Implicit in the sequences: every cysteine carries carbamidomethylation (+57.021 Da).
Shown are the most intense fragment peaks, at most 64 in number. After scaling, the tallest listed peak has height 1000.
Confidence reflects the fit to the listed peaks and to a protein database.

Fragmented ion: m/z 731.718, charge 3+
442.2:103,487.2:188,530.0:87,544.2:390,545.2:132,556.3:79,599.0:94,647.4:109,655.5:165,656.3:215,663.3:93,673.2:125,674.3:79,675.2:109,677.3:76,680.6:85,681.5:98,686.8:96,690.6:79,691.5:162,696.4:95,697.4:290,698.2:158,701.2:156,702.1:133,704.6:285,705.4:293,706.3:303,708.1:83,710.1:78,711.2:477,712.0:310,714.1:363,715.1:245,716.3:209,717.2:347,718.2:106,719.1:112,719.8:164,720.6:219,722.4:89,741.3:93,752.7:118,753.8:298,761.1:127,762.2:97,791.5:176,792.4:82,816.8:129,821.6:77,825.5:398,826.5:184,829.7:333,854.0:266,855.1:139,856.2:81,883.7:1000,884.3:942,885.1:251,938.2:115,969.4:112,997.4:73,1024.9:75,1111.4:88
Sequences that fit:
#1 DGLKDIVDLLNNPLEGPDQK (near certain)
Mods: none; Formula: C95H157N25O34; Monoisotopic mass: 2192.1325 Da; Intensity explained: 30%; Bonds covered: 9 of 19
Peak labels: [(487.2, "y4"), (544.2, "y5 +G"), (673.2, "y6 +E"), (883.7, "y8 +PL"), (997.4, "y9 +N"), (1111.4, "y10 +N"), (556.3, "y10++"), (741.3, "b7"), (969.4, "b9 +DL"), (599.0, "b11++ +LN"), (704.6, "b13++ +NP"), (761.1, "b14++ +L"), (825.5, "b15++ +E"), (854.0, "b16++ +G"), (656.3, "y6-NH3 or b12++"), (545.2, "y5 isotope")]

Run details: Sample details: material: liver. The proteins underwent trypsin digestion. Fragmentation by CID. Fragment masses are of low resolution, good to about 0.5 m/z.